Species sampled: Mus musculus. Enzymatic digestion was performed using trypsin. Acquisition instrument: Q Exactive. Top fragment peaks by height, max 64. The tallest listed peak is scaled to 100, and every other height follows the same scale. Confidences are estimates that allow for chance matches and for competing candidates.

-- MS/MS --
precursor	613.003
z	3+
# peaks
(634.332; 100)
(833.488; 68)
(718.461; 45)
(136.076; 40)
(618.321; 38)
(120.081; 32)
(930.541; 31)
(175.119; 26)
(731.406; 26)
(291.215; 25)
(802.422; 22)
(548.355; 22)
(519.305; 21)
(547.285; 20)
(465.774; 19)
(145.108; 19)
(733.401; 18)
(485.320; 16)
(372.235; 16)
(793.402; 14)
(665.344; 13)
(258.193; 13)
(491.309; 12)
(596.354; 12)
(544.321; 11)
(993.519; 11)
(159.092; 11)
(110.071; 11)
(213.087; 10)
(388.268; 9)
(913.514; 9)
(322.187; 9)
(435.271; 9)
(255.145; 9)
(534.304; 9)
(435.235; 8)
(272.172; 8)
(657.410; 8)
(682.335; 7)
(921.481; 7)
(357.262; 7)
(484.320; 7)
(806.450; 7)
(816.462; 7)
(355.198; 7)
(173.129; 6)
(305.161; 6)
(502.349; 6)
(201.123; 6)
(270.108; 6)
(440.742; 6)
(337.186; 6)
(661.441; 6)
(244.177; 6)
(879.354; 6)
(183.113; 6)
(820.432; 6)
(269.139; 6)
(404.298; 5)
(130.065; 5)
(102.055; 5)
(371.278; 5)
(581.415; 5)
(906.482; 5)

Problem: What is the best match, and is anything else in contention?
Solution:
* [iTRAQ4plex]-SLSDALISLQMVYPR [98%]

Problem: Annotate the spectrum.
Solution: y1 (175.12) | y2 (272.17) | y3 (435.24) | y4 (534.30) | y5 (665.34) | y6 (793.40) | y7 (906.48) | y8 (993.52) | b4 (547.29) | b5 (618.32) | b6 (731.41) | y2-NH3 (255.15) | b8-H2O (913.51) | immonium Y (136.08) | cleaved tag (145.11)